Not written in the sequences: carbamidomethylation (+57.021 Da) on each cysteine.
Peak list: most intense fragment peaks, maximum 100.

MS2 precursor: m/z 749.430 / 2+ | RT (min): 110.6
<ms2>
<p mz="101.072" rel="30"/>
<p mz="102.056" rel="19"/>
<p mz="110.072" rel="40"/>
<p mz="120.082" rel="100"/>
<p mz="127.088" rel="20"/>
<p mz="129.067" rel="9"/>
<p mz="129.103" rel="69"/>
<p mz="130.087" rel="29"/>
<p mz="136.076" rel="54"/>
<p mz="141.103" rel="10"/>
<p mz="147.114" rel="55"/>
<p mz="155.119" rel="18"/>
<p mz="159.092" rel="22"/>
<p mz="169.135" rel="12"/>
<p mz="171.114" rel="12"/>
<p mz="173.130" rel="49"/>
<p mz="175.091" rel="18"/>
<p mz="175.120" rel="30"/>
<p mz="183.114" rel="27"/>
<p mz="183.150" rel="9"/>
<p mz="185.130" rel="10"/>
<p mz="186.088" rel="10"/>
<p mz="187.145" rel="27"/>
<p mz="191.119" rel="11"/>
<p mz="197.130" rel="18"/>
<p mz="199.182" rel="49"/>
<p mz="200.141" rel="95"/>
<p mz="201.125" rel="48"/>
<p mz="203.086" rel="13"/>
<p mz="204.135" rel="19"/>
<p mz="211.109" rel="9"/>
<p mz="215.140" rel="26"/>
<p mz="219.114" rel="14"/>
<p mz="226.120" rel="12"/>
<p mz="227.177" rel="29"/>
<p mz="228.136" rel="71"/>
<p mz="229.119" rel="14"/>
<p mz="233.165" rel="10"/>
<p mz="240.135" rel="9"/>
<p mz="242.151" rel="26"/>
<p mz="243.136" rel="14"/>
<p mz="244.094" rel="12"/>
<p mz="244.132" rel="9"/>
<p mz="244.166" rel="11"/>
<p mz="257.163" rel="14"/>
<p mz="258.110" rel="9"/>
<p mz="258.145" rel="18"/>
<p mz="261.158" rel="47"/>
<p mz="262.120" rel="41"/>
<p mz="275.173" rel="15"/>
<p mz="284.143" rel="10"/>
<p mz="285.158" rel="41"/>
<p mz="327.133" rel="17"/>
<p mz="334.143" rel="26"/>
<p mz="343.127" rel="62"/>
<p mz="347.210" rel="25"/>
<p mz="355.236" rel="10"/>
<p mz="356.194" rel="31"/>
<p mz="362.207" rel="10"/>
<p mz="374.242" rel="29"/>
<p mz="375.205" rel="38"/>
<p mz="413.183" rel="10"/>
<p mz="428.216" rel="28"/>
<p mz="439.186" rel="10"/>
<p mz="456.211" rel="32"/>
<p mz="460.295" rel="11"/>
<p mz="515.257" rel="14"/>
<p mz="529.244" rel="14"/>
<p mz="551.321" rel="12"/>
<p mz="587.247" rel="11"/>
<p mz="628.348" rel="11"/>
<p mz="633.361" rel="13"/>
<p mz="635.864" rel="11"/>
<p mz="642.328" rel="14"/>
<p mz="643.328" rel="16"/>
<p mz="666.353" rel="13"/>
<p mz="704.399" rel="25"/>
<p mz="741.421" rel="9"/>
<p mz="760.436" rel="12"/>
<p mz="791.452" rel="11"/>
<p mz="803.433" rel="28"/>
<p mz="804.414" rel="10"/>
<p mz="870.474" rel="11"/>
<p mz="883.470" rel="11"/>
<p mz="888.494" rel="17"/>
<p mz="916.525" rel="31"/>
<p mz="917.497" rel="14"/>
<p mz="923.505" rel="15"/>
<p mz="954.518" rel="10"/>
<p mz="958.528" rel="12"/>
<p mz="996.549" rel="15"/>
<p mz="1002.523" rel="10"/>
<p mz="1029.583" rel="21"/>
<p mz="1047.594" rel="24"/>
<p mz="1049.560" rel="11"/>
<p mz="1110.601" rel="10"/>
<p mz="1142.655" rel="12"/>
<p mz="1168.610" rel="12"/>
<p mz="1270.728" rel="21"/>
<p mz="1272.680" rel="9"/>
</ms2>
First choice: NLGALLLHDYIQK
ID confidence: confident
Modifications: none; Elemental formula: C69H112N18O19; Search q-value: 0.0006; From protein: Polyamine acetyltransferase (CAALFM_C114500CA, A0A1D8PFY0); Order not fixed by the main ion series: N1-L2, L6-H8
Peak annotations:
* 147.114 = y1
* 275.173 = y2
* 551.321 = y4
* 666.353 = y5
* 1029.583 = y8
* 1142.655 = y9
* 1270.728 = y11
* 635.864 = y11 2+
* 228.136 = b2
* 285.158 = b3
* 356.194 = b4
* 1110.601 = b10
* 129.103 = y1-H2O
* 130.087 = y1-NH3
* 258.145 = y2-NH3
* 211.109 = b2-NH3
* 200.141 = a2
* 257.163 = a3
* 242.151 = LGA internal
* 355.236 = LGAL internal
* 529.244 = LHDY internal
* 101.072 = Q immonium
* 110.072 = H immonium
* 136.076 = Y immonium

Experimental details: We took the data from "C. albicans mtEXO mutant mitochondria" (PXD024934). Sampled organism(s): Candida albicans. Conditions of this sample: material: isolated mitochondria; extract: FASP trypsin digest. The enzyme used for digestion was trypsin. Instrument: LTQ Orbitrap Elite (fragmentation by HCD).